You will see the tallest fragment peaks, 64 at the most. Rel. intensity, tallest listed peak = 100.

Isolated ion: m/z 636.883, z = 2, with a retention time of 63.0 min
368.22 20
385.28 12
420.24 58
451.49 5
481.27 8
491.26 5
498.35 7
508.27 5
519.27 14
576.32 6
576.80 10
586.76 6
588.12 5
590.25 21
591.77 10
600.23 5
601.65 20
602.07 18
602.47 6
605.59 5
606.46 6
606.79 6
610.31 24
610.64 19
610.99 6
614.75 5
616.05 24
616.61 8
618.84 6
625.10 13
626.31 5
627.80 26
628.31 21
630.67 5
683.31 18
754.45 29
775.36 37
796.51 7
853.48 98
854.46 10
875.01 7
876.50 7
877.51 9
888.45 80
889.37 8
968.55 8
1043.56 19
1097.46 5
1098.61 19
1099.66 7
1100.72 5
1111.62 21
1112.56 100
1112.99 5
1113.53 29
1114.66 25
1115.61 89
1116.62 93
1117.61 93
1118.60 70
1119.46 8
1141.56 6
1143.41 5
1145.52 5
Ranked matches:
#1 [+304.2071]-DVAGQLPLR [99%]
Modified residues: a TMTpro tag on the N-terminus
Molecular formula: C50[13C]7H98N14[15N]2O16
Explained intensity: 36%
Backbone bonds with an ion: 6 of 8
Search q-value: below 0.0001
Protein: Putative cytochrome P450 hydroxylase (KY5_0913, A0A291Q2F7)
Organism: Streptomyces formicae
Observed mass: 1271.751 Da
Fragment annotation:
y3-NH3+: 368.22
y3+: 385.28
b1+: 420.24
y4-NH3+: 481.27
a2+: 491.26
y4+: 498.35
b2+: 519.27
b3+: 590.25
p-H2O++: 627.80
y6+: 683.31
y7+: 754.45
b5+: 775.36
y8+: 853.48
y8+ iso1: 854.46
b6+: 888.45
b6+ iso1: 889.37
b7-NH3+: 968.55
b8+: 1098.61
b8+ iso1: 1099.66

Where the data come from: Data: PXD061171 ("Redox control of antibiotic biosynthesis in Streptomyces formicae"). Sample from Streptomyces formicae. The protein sample was treated with trypsin for digestion. Note that the data were acquired on Orbitrap Eclipse with CID fragmentation. Expect fragment mass errors of up to 0.5 m/z.